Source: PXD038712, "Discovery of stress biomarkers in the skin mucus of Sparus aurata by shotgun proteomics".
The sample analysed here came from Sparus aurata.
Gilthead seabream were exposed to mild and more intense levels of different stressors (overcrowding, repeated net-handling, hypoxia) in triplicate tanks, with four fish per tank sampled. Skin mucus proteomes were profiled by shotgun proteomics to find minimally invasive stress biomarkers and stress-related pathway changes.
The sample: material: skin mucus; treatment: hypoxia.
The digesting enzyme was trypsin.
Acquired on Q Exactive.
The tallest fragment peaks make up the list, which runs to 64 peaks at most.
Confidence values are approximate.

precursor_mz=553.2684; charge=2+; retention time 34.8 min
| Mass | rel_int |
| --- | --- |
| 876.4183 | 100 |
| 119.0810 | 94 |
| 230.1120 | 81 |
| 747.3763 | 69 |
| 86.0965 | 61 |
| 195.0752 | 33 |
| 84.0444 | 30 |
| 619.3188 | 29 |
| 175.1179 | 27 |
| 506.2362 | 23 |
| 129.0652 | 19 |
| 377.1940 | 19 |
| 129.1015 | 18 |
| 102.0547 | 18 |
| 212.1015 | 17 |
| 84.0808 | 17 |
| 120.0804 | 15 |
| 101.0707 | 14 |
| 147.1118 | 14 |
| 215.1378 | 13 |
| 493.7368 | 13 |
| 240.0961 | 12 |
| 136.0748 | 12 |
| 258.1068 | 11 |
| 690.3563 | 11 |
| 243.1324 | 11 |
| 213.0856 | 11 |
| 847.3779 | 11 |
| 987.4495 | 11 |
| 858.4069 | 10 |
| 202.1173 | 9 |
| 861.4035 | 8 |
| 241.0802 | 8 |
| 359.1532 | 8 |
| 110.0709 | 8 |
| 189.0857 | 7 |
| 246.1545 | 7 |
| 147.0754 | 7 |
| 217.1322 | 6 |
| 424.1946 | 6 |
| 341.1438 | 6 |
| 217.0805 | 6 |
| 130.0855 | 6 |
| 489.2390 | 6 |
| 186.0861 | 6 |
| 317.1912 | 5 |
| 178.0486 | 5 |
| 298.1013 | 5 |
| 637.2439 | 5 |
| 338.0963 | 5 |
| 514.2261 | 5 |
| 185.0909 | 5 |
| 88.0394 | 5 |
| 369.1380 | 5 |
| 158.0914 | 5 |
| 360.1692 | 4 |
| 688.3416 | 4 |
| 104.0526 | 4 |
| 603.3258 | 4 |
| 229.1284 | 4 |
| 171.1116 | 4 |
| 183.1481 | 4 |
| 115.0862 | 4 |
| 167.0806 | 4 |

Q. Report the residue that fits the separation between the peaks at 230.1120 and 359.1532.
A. The spacing comes out at 129.0412. That corresponds to glutamate (E), residue mass 129.0426.

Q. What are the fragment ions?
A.
84.0444,imm(E-18)
86.0965,imm(L/I)
101.0707,imm(Q)
102.0547,imm(E)
104.0526,imm(M)
129.0652,internal GA
158.0914,y1-17
175.1179,y1
202.1173,a2
212.1015,b2-18
213.0856,b2-17
215.1378,internal LE-28
229.1284,y2-17
230.1120,b2
240.0961,internal QE-18
243.1324,internal LE
246.1545,y2
258.1068,internal QE
341.1438,b3-18
359.1532,b3
360.1692,y3-17
377.1940,y3
493.7368,y9-18^2
506.2362,y4
619.3188,y5
690.3563,y6
747.3763,y7
858.4069,y8-18
876.4183,y8
987.4495,y9-17

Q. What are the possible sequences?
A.
* TQEGALEMAR [99%]